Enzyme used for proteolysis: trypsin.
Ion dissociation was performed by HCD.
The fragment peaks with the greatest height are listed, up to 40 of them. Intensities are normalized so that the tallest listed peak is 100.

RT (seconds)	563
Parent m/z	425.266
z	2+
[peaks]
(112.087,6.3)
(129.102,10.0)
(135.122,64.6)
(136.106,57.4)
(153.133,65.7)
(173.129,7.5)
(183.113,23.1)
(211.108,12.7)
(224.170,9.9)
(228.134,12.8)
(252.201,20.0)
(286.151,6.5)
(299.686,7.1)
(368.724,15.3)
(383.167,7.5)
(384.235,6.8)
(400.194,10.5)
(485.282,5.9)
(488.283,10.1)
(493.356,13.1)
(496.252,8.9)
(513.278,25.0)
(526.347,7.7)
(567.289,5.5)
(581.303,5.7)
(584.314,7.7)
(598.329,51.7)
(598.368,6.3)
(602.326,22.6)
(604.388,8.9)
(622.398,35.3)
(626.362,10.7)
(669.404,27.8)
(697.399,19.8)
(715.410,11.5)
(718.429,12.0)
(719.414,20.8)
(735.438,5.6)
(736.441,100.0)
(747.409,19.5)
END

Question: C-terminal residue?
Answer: K, that is, lysine.

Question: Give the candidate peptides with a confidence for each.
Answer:
1. K[+6.0201]AEER[+6.0201]AK[+6.0201]	85%

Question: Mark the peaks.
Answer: 153.133 = y1, 224.170 = y2, 715.410 = y6, 626.362 = b5, 697.399 = b6, 135.122 = y1-18, 136.106 = y1-17, 598.368 = a5, 669.404 = a6

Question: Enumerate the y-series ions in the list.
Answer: y1, y2 and y6.

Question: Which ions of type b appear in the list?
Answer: b5 and b6.

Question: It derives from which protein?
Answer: Transcriptional and immune response regulator (Tcim, Q9D915), residues 59 to 65.

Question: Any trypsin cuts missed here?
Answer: Count: 0.